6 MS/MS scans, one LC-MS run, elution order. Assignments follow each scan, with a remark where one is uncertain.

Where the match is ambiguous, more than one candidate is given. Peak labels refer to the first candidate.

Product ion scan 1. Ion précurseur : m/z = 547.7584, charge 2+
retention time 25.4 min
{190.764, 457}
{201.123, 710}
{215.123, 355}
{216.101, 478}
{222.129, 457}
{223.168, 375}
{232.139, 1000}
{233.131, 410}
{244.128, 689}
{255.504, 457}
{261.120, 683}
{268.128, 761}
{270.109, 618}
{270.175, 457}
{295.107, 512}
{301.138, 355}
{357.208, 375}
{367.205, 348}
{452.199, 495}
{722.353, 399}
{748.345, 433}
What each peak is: y2 at 232.14 | a2 at 233.13 | b2 at 261.12 | b7 at 748.35
Proposed peptides:
1) YPSTVAEDGR - unlikely, 35%
Precursor neutral mass: 1093.502 Da

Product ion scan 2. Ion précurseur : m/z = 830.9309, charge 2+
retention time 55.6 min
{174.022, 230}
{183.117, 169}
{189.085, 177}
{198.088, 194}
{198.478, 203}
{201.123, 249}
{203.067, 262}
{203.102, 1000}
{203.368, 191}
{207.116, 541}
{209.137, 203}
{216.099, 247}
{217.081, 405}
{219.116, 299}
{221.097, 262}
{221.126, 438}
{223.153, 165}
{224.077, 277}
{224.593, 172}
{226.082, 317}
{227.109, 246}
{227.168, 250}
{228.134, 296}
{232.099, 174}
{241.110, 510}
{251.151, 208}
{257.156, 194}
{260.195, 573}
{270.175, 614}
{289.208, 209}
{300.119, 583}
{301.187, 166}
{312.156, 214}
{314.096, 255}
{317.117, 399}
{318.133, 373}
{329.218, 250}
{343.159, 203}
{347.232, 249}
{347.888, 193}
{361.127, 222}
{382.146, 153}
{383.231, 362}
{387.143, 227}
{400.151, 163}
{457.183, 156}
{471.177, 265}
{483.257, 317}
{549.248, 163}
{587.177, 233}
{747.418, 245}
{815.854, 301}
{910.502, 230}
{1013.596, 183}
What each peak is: b2 at 203.10 | y2 at 260.20 | b3-H2O at 300.12 | b3 at 318.13 | y3-H2O at 329.22 | int NEV at 343.16 | y3 at 347.23 | y9 at 1013.60
Proposed peptides:
1) TTDSNEVHILGFSIK - unlikely, 30%
Precursor neutral mass: 1659.847 Da

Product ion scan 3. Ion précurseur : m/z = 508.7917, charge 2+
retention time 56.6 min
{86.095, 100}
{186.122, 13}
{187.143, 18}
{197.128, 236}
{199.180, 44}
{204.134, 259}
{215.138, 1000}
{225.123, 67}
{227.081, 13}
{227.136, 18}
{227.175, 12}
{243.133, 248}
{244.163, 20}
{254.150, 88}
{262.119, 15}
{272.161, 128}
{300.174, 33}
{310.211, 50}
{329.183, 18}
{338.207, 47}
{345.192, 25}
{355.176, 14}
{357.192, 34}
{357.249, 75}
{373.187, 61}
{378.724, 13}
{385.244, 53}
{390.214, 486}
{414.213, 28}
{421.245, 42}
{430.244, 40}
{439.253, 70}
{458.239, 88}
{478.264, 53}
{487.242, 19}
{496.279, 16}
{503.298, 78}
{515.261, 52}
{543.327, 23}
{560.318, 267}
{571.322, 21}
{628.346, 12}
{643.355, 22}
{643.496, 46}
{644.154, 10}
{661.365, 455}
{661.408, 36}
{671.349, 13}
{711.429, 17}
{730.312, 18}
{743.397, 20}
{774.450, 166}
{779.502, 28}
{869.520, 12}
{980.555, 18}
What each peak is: imm. L/I at 86.10 | y2-H2O at 186.12 | int LI-CO at 199.18 | y2 at 204.13 | a2 at 215.14 | b2-H2O at 225.12 | int LI at 227.18 | b2 at 243.13 | int ITG-H2O at 254.15 | int ITG at 272.16 | b3-H2O at 338.21 | int GLW at 357.19 | y3-NH3 at 373.19 | y7-H2O²⁺ at 378.72 | int LITG at 385.24 | y3 at 390.21 | int GLWG at 414.21 | b4-H2O at 439.25 | int TGLW at 458.24 | b5-H2O at 496.28 | y4 at 503.30 | y5 at 560.32 | y6-H2O at 643.36 | y6 at 661.37 | y7 at 774.45 | y8-H2O at 869.52
Proposed peptides:
1) Q[+0.9840]LITGLWGK - confident, 99%
Calculated mass: 1015.5702 Da
Precursor neutral mass: 1015.569 Da
Stretches of unproven order: Q1-L2, G8-K9

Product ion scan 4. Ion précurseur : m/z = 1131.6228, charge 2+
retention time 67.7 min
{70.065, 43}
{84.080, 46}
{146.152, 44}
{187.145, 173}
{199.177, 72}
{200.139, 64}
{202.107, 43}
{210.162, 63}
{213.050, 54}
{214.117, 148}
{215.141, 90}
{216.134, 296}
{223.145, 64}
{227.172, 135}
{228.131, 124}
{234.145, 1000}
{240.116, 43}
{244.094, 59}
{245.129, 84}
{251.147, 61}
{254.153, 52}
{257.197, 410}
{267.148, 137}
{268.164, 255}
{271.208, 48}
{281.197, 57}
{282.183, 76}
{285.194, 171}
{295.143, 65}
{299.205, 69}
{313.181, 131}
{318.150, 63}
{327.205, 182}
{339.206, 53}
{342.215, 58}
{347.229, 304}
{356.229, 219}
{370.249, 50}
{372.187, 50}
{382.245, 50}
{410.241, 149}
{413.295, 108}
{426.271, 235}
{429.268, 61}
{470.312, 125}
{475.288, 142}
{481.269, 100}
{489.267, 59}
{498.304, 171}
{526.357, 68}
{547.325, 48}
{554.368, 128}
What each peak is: none made
Proposed peptides: no confident match
Precursor neutral mass: 2261.231 Da

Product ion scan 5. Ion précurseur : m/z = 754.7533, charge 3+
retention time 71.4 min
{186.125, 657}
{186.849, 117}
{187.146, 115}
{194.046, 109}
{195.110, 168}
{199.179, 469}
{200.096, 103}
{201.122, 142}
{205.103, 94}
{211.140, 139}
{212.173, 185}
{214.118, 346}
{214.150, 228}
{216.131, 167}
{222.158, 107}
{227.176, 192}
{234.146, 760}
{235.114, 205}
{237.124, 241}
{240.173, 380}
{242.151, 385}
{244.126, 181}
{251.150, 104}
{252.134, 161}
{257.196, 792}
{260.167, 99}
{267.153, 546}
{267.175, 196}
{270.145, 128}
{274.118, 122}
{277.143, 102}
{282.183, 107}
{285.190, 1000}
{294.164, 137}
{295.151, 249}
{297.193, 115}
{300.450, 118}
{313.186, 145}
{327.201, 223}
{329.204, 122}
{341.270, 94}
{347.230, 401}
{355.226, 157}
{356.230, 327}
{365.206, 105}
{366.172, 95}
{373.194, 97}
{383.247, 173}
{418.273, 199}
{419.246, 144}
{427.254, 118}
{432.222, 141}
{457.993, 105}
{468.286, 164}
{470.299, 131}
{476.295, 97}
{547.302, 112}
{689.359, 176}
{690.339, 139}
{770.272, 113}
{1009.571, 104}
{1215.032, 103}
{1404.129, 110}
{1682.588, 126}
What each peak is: none made
Proposed peptides: no peptide assigned
Precursor neutral mass: 2261.238 Da

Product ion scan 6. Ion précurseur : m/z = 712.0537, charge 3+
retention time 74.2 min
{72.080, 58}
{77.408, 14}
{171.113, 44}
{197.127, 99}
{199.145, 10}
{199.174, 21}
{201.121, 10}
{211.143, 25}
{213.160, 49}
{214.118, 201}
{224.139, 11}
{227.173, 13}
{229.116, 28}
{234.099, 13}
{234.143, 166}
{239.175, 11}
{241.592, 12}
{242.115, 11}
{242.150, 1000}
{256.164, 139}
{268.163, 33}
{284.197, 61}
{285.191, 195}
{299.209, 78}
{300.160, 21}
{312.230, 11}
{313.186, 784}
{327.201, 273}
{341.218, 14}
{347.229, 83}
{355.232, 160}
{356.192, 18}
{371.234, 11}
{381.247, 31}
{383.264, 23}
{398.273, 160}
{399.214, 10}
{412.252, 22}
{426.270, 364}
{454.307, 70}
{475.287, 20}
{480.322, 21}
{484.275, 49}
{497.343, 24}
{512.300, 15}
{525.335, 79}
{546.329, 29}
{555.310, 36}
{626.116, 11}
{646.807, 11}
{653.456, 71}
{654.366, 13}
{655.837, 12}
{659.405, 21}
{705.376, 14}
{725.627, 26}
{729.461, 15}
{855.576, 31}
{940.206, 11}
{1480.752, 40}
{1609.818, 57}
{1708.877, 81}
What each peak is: imm. V at 72.08 | b2 at 171.11 | y4-NH3²⁺ at 201.12 | int LV at 213.16 | int VN at 214.12 | b3-H2O at 224.14 | int VE at 229.12 | y2 at 234.14 | b3 at 242.15 | int AAL at 256.16 | int ALV at 284.20 | a4 at 285.19 | b4 at 313.19 | int AAAL at 327.20 | y3 at 347.23 | int AALV at 355.23 | a5 at 398.27 | b5 at 426.27 | y5 at 475.29 | a6 at 497.34 | b6 at 525.34 | y6 at 546.33 | y12²⁺ at 655.84 | y7 at 659.41 | y13²⁺ at 705.38 | y14 at 1480.75 | y15 at 1609.82 | y16 at 1708.88
Proposed peptides:
1) VAAALVEAVNH[+57.0215]IDDIAGALSK - unlikely, 25%
2) VAAALVEAVNHID[+57.0215]DIAGALSK - unlikely, 25%
3) VAAALVEAVNHIDD[+57.0215]IAGALSK - unlikely, 25%
Precursor neutral mass: 2133.139 Da

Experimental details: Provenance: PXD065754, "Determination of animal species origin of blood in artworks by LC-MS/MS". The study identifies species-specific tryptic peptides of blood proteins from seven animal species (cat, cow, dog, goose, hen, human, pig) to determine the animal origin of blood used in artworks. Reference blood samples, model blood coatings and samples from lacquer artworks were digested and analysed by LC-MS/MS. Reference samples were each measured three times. Conditions of this sample: extract: tryptic peptide digest. Proteolysis was carried out with trypsin. Spectra were acquired on timsTOF HT.